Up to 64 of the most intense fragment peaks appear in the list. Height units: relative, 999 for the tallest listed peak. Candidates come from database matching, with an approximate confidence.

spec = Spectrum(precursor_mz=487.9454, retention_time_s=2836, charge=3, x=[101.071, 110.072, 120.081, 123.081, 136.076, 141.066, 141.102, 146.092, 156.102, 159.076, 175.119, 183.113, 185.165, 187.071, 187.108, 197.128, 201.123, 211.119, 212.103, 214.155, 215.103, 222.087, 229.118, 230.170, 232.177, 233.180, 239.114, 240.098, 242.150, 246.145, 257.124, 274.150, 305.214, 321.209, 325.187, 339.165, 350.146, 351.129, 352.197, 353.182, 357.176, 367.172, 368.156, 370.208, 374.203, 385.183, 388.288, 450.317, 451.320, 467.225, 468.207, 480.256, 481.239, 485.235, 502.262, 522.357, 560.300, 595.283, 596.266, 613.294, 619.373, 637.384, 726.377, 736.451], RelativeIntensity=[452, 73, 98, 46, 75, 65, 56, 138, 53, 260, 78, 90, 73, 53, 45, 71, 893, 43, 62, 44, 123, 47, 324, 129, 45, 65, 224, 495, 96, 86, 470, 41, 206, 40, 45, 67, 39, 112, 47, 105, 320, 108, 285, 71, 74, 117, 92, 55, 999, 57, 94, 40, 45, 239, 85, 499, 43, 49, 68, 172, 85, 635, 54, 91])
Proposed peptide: DLQQQLVDAK(+304.21)
Certainty: 99%
Molecular formula: C57[13C]7H109N15[15N]2O21; Theoretical neutral mass: 1460.8159 Da; Precursor error: -1.1 ppm; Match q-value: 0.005; Source protein: Alpha-taxilin (TXLNA, P40222); Position in protein: 331-340; Measured neutral mass: 1460.814 Da
Peak assignments:
* 451.320 = y1
* 201.123 = a2
* 637.384 = y3
* 522.357 = y2
* 257.124 = QQ internal
* 101.071 = Q immonium
* 229.118 = b2
* 357.176 = b3
* 159.076 = DA-CO internal
* 485.235 = b4
* 305.214 = tag ion
* 613.294 = b5
* 215.103 = VD internal
* 385.183 = QQQ internal
* 242.150 = LQ internal
* 468.207 = b4-NH3
* 736.451 = y4
* 619.373 = y3-H2O
* 370.208 = LQQ internal
* 596.266 = b5-NH3
* 339.165 = b3-H2O
* 467.225 = b4-H2O
* 726.377 = b6
* 187.071 = DA internal
* 595.283 = b5-H2O
* 187.108 = VD-CO internal
* 214.155 = LQ-CO internal

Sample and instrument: organism=Homo sapiens. Conditions of this sample: strain: HEK293; material: cells; fraction: 2. Digestion of the proteins employed trypsin. How were the spectra acquired? On Q Exactive, using HCD.